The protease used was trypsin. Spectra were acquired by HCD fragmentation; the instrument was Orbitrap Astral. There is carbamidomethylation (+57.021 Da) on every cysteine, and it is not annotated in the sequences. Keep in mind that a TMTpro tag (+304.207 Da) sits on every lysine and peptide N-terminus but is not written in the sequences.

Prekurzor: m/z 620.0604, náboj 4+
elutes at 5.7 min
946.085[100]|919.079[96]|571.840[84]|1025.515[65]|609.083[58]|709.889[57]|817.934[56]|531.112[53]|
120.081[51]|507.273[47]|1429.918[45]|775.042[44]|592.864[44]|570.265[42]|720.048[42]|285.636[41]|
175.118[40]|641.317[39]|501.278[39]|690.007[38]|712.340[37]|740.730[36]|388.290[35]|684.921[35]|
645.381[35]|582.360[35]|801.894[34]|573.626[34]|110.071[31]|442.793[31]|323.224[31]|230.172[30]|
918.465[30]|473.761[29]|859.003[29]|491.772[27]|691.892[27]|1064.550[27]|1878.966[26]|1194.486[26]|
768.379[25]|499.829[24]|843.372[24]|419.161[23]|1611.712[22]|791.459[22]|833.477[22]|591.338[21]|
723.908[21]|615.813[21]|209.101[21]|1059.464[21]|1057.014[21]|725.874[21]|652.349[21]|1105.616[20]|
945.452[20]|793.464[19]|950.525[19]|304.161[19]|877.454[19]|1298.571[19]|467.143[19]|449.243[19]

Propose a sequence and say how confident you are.
1. KFEEFQ[Deamidated]TDMAAHEER: firm

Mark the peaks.
b4 2+ (571.840), b6 2+ (709.889), b8 2+ (817.934), imm(F) (120.081), y4 (570.265), y4 2+ (285.636), y1 (175.118), y6 (712.340), b5 2+ (645.381), imm(H) (110.071), b2 2+ (442.793), b14 3+ (768.379), y7 (843.372), internal TDMA (419.161), parent-NH3 4+ (615.813), y9 (1059.464), y2 (304.161)

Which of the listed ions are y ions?
y1, y2, y4, y6, y7 and y9.

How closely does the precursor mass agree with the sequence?
Using the theoretical m/z of 620.0620, one obtains an error of -2.6 ppm.

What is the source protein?
Spectrin alpha chain, non-erythrocytic 1 (SPTAN1, Q13813), residues 190 to 204.

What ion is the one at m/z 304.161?
Assignment for m/z 304.161: y2, i.e. the last 2 residues (ER), charge 1+.